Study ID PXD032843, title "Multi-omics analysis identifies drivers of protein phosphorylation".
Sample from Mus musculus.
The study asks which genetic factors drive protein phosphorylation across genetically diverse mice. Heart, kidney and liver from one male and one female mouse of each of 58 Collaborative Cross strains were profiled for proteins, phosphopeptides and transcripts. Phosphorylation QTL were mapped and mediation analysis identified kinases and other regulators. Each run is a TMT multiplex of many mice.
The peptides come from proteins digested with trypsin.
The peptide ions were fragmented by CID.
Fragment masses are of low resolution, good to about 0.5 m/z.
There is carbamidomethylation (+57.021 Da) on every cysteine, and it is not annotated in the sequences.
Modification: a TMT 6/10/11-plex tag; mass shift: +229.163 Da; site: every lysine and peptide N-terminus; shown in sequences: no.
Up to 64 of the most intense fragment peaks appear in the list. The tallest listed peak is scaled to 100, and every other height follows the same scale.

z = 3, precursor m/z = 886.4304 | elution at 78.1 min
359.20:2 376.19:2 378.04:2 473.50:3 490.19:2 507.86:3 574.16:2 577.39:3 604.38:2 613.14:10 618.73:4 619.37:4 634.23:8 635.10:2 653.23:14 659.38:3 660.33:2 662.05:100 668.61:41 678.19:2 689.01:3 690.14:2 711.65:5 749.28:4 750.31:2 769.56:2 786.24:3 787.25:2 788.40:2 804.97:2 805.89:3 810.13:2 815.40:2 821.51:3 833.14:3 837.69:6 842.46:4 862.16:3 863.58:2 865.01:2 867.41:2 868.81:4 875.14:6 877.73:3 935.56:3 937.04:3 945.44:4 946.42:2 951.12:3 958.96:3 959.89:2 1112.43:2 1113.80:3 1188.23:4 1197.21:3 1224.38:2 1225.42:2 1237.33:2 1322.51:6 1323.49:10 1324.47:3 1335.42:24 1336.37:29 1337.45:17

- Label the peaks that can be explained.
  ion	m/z
y1	376.19
y2	490.19
y4	634.23
y5	749.28
y7	945.44
y8	1112.43
y9	1225.42
y9^2+	613.14
y10	1322.51
y10^2+	662.05
y15^2+	935.56
b10	1335.42
b10^2+	668.61
y8-H3PO4^2+	507.86
y11-H3PO4	1323.49
y16-H3PO4^2+	937.04
y10-NH3^2+ or y10-H2O^2+	653.23
y4 M+1	635.10
y5 M+1	750.31
y7 M+1	946.42
y11-H3PO4 M+1	1324.47

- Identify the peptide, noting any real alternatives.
  EPACTYGNNVPLS(+79.97)PVDGSNK
Confidence: very strong, 99%
Competing matches: nothing close